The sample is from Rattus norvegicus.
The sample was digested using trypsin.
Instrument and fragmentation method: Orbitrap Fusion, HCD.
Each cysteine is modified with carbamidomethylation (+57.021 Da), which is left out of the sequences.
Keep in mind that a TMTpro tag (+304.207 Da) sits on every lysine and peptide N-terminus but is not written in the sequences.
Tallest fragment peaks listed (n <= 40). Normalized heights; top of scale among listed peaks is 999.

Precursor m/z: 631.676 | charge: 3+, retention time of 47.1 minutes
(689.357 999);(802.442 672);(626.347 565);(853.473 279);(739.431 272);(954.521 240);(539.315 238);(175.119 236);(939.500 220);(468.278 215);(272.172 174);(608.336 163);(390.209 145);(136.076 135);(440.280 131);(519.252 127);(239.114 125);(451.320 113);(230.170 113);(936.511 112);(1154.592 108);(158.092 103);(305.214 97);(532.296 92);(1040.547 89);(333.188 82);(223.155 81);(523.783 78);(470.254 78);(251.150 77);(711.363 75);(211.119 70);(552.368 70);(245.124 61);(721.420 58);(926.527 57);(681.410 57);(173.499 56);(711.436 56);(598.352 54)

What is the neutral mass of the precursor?
Subtract 1.00728 from the m/z and multiply the result by 3: 1892.006 Da.

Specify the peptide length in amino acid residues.
Number of residues: 14.

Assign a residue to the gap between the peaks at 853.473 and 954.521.
A residue mass of 101.048, that of threonine (T), matches the observed gap of 101.048.

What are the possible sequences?
YASINTHLGIEQSR - 99%

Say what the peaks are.
689.357 (y6), 802.442 (y7), 626.347 (b3), 853.473 (b5), 739.431 (b4), 954.521 (b6), 539.315 (b2), 175.119 (y1), 939.500 (y8), 468.278 (b1), 608.336 (b3-H2O), 390.209 (y3), 136.076 (imm. Y), 440.280 (a1), 519.252 (y4), 239.114 (int. TH), 936.511 (b6-H2O), 1154.592 (y10), 158.092 (y1-NH3), 305.214 (intact tag), 1040.547 (y9), 223.155 (int. HL-CO), 470.254 (y8++), 251.150 (int. HL), 211.119 (int. TH-CO), 245.124 (y2-NH3), 721.420 (b4-H2O), 926.527 (a6), 711.436 (a4), 598.352 (a3)